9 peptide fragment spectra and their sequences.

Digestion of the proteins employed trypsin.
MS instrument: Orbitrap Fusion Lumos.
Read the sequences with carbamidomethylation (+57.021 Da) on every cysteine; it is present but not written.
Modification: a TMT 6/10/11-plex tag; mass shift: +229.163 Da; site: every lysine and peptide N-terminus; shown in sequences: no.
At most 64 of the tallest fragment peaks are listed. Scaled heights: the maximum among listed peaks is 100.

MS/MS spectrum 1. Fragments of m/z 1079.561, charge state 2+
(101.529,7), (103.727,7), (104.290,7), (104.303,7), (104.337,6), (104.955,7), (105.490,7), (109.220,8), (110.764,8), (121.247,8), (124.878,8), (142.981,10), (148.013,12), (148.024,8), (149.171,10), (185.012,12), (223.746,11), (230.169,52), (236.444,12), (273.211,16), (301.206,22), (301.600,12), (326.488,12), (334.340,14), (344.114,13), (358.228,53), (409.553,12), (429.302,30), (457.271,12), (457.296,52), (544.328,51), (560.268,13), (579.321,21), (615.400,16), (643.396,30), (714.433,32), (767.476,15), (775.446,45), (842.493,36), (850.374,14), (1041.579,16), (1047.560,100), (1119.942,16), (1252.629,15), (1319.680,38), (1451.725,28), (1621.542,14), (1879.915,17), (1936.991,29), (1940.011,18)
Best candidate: AGVSVAQAQYDLM[Oxidation]LAGYR (very high)
Modifications: oxidation on M13; Measured neutral mass: 2157.107 Da
Matched peaks: y5 579.32 | b1 301.21 | b2 358.23 | b3 457.30 | b4 544.33 | b5 643.40 | b6 714.43 | b7 842.49 | b9 1041.58 | b11 1319.68 | y7-64 775.45 | y11-64 1252.63 | y13-64 1451.73 | a1 273.21 | a3 429.30 | a5 615.40 | precursor-64(2+) 1047.56 | intact tag 230.17

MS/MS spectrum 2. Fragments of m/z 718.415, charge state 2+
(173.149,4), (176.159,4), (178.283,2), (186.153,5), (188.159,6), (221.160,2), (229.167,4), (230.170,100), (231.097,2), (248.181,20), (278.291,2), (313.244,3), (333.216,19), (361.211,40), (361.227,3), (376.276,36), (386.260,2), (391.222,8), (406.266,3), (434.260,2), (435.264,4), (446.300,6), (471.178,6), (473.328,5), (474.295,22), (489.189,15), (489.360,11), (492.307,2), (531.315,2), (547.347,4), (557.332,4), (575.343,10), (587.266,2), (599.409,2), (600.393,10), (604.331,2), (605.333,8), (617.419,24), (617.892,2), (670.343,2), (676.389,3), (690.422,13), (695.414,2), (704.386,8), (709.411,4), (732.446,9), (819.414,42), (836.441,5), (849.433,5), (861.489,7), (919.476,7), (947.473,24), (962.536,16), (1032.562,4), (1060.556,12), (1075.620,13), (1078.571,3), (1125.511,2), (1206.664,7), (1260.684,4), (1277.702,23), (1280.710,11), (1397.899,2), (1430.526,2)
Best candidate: MLTEDQIK (very high)
Modifications: only the fixed ones; Measured neutral mass: 1434.815 Da
Matched peaks: y1 376.28 | y2 489.36 | y3 617.42 | y4 732.45 | y5 861.49 | y6 962.54 | y7 1075.62 | b1 361.21 | b2 474.30 | b3 575.34 | b4 704.39 | b5 819.41 | b6 947.47 | b7 1060.56 | y3-18 599.41 | y3-17 600.39 | b3-18 557.33 | a1 333.22 | a2 446.30 | a3 547.35 | a4 676.39 | a6 919.48 | a7 1032.56 | precursor-18(2+) 709.41 | int TE 231.10 | intact tag 230.17

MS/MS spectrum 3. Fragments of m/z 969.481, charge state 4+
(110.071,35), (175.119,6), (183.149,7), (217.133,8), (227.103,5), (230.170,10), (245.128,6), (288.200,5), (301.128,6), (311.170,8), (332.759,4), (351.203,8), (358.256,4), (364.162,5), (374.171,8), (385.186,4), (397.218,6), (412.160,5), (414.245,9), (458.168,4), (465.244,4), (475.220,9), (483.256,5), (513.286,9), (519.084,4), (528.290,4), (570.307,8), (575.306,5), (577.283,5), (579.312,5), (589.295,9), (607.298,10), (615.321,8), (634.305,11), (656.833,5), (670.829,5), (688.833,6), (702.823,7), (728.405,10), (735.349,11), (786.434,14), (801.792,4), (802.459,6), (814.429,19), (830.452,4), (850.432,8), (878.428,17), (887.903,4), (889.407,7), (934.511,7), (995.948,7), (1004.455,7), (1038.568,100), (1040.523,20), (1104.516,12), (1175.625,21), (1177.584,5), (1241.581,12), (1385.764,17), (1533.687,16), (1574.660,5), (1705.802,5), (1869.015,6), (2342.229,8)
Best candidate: M[Oxidation]AEGPFPEHYEPFETPLGTNPLHPNVISNPAAR (very high)
Modifications: oxidation on M1; Measured neutral mass: 3873.895 Da
Matched peaks: y1 175.12 | y4 414.25 | y5 528.29 | y6 615.32 | y7 728.41 | y10 1038.57 | y11 1175.63 | y13 1385.76 | y18(2+) 934.51 | y22 2342.23 | b3 577.28 | b4 634.31 | b6 878.43 | b8 1104.52 | b9 1241.58 | b10(2+) 702.82 | b11 1533.69 | b13(2+) 889.41 | b15(2+) 1004.46 | y4-17 397.22 | y11-18(2+) 579.31 | b3-64 513.29 | b4-64 570.31 | b6-64 814.43 | b8-64 1040.52 | b9-64 1177.58 | a6 850.43 | int PF-28 217.13 | int PE 227.10 | int PF 245.13 | int HY 301.13 | int PNV 311.17 | int PEH 364.16 | int FPE 374.17 | int PFET 475.22 | int PLGTN 483.26 | immonium H 110.07 | intact tag 230.17

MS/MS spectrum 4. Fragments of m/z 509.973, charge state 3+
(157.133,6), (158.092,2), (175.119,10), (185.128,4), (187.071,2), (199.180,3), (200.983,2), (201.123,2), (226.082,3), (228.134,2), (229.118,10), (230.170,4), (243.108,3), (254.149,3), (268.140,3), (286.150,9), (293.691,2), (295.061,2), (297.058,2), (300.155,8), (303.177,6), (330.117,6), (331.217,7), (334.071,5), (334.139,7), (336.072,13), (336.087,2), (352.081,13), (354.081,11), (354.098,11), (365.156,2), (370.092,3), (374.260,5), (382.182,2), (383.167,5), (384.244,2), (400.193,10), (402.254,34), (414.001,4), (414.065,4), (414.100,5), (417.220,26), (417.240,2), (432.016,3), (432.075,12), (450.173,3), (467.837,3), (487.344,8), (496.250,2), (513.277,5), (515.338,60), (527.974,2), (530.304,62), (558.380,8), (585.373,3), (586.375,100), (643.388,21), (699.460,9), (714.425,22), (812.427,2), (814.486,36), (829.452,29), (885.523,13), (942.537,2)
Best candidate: TALAIDAIINQR (very high)
Modifications: only the fixed ones; Measured neutral mass: 1526.897 Da
Matched peaks: y1 175.12 | y2 303.18 | y3 417.22 | y4 530.30 | y5 643.39 | y6 714.43 | y7 829.45 | y8 942.54 | b1 331.22 | b2 402.25 | b3 515.34 | b4 586.38 | b5 699.46 | b6 814.49 | b7 885.52 | y1-17 158.09 | y2-17 286.15 | y3-17 400.19 | y4-17 513.28 | y7-17 812.43 | b2-18 384.24 | a2 374.26 | a3 487.34 | a4 558.38 | int AL-28 157.13 | int AL 185.13 | int DA 187.07 | int ID-28 201.12 | int IN 228.13 | int ID 229.12 | int NQ 243.11 | int AID 300.16 | intact tag 230.17

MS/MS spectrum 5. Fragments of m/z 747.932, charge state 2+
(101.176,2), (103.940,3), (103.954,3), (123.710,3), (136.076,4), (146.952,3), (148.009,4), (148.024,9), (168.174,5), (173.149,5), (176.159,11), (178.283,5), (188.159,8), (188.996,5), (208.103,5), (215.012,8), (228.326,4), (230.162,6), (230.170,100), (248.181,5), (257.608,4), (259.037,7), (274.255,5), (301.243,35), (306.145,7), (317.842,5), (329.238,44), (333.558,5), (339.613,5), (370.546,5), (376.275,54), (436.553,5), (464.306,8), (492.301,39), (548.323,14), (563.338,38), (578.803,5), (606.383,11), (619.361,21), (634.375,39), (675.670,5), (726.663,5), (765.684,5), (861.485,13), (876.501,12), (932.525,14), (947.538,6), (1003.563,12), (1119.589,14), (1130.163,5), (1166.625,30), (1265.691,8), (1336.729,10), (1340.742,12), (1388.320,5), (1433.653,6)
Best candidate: VYAAIEAGDK (very high)
Modifications: only the fixed ones; Measured neutral mass: 1493.849 Da
Matched peaks: y1 376.28 | y3 548.32 | y4 619.36 | y6 861.49 | y7 932.53 | y8 1003.56 | y9 1166.63 | b1 329.24 | b2 492.30 | b3 563.34 | b4 634.38 | b6 876.50 | b7 947.54 | b9 1119.59 | a1 301.24 | a2 464.31 | a4 606.38 | int YAA 306.15 | immonium Y 136.08 | intact tag 230.17

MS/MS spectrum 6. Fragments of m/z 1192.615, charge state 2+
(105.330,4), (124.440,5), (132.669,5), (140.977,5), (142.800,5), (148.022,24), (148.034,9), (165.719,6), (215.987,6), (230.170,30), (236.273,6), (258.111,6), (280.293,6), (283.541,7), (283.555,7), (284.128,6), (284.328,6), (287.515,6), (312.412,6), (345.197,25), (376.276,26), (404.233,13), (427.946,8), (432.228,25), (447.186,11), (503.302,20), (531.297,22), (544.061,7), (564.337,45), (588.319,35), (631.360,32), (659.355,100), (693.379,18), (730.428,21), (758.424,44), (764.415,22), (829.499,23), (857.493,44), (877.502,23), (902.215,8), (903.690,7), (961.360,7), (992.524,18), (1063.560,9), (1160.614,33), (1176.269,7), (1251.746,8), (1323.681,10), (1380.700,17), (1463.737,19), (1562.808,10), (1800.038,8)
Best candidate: DSVGAVVM[Oxidation]GPYADLAEGMK (very high)
Modifications: oxidation on M8; Measured neutral mass: 2383.215 Da
Matched peaks: y1 376.28 | y3 564.34 | y4 693.38 | y5 764.42 | y6 877.50 | y7 992.52 | y8 1063.56 | y10 1323.68 | y11 1380.70 | b1 345.20 | b2 432.23 | b3 531.30 | b4 588.32 | b5 659.36 | b6 758.42 | b7 857.49 | y12-64 1463.74 | y13-64 1562.81 | a2 404.23 | a3 503.30 | a5 631.36 | a6 730.43 | a7 829.50 | precursor-64(2+) 1160.61 | int AEG 258.11 | int PYAD 447.19 | intact tag 230.17

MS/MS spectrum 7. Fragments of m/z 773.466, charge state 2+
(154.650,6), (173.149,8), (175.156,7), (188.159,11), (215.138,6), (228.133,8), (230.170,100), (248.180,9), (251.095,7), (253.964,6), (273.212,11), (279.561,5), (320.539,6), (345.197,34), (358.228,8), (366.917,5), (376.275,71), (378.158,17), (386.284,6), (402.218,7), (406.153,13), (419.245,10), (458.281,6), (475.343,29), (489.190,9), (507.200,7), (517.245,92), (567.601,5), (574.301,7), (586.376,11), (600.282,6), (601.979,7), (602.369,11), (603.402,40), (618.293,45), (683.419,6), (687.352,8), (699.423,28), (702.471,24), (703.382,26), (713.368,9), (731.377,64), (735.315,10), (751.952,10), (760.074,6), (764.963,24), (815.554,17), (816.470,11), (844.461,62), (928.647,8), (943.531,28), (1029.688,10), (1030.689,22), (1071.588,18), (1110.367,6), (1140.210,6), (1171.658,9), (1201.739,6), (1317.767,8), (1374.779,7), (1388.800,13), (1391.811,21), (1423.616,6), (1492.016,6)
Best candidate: DGDTLLVQVK (very high)
Modifications: only the fixed ones; Measured neutral mass: 1544.917 Da
Matched peaks: y1 376.28 | y2 475.34 | y3 603.40 | y4 702.47 | y5 815.55 | y6 928.65 | y7 1029.69 | y9 1201.74 | b1 345.20 | b2 402.22 | b3 517.25 | b4 618.29 | b5 731.38 | b6 844.46 | b7 943.53 | b8 1071.59 | y3-17 586.38 | b4-18 600.28 | b5-18 713.37 | a5 703.38 | a6 816.47 | int TL 215.14 | int VQ 228.13 | intact tag 230.17

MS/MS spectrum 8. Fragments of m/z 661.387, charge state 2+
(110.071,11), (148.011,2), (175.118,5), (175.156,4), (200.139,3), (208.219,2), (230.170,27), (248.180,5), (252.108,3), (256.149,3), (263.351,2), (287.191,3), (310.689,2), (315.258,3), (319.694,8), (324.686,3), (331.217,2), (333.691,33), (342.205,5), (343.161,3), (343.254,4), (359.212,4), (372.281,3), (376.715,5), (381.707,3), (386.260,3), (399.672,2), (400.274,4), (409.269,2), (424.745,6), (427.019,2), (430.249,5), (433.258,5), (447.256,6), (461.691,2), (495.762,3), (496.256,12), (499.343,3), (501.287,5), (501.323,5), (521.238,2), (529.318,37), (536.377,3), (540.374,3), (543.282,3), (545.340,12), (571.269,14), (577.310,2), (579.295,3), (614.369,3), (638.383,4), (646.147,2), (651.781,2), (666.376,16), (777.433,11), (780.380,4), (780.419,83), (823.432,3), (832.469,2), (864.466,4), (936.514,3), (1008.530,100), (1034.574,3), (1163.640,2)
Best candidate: GVLYDSLGLR (high)
Modifications: only the fixed ones; Measured neutral mass: 1320.759 Da
Matched peaks: y1 175.12 | y5 545.34 | y7 823.43 | y8 936.51 | b1 287.19 | b2 386.26 | b3 499.34 | b5 777.43 | b6 864.47 | b8 1034.57 | intact tag 230.17

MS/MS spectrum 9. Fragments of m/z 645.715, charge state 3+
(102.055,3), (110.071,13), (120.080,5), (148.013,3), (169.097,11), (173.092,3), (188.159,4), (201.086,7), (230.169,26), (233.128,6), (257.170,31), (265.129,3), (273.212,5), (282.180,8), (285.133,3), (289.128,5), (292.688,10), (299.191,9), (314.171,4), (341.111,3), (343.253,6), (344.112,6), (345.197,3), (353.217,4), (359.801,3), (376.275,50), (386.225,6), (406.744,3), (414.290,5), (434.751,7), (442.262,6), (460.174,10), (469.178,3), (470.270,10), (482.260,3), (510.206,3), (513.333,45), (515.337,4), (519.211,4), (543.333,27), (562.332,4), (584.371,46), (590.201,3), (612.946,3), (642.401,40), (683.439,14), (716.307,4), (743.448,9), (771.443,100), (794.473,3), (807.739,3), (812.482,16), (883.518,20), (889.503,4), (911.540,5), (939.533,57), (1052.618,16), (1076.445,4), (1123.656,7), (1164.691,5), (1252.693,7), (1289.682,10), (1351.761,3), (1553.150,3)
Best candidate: LAEVEPALAEVAHK (very high)
Modifications: only the fixed ones; Measured neutral mass: 1934.123 Da
Matched peaks: y1 376.28 | y2 513.33 | y2(2+) 257.17 | y3 584.37 | y3(2+) 292.69 | y4 683.44 | y5 812.48 | y5(2+) 406.74 | y6 883.52 | y6(2+) 442.26 | y9 1164.69 | b1 343.25 | b2 414.29 | b3 543.33 | b4 642.40 | b5 771.44 | b7 939.53 | b8 1052.62 | b9 1123.66 | b10 1252.69 | b11 1351.76 | y5-18 794.47 | a3 515.34 | a5 743.45 | a7 911.54 | int PA 169.10 | int AE-28 173.09 | int AE 201.09 | int PAL 282.18 | int LAE 314.17 | int PALA 353.22 | int PALAE 482.26 | immonium E 102.06 | immonium H 110.07 | intact tag 230.17